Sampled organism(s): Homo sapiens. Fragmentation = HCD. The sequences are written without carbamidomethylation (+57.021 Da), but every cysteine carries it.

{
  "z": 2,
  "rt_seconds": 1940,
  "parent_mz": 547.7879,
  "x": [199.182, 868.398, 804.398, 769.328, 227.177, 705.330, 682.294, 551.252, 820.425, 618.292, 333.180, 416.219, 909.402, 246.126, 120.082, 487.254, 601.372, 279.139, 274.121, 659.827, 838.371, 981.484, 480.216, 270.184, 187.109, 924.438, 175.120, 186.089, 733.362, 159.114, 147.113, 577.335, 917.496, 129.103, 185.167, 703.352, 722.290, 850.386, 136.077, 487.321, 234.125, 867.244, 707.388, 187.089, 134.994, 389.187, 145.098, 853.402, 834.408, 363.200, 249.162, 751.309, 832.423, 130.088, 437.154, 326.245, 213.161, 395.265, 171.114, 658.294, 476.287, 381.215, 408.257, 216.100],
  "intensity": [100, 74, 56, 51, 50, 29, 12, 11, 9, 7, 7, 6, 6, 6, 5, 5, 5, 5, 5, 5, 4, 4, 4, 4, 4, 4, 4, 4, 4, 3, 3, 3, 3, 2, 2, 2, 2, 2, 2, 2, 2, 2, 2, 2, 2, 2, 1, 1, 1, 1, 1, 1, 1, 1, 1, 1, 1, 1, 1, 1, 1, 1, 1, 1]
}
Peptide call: LIVSMAM[+15.9949]GEK
Conf.: 99%
Runners-up: -
Molecular formula: C46H83N11O15S2; Theoretical neutral mass: 1093.5512 Da; Share of listed intensity explained: 81%; Precursor neutral mass: 1093.561 Da
Matched peaks: y(1) at 147.11, y(3) at 333.18, y(4) at 480.22, y(5) at 551.25, y(6) at 682.29, y(7) at 769.33, y(8) at 868.40, y(9) at 981.48, b(2) at 227.18, b(3) at 326.25, y(1)-H2O at 129.10, y(1)-NH3 at 130.09, y(4)-CH4SO at 416.22, y(5)-CH4SO at 487.25, y(6)-CH4SO at 618.29, y(7)-CH4SO at 705.33, y(7)-H2O at 751.31, y(8)-CH4SO at 804.40, y(8)-H2O at 850.39, b(4)-H2O at 395.27, a(2) at 199.18, VS-CO internal at 159.11, IV-CO internal at 185.17, VS internal at 187.11, IV internal at 213.16, VSMA internal at 389.19, SMAM[+15.9949] internal at 437.15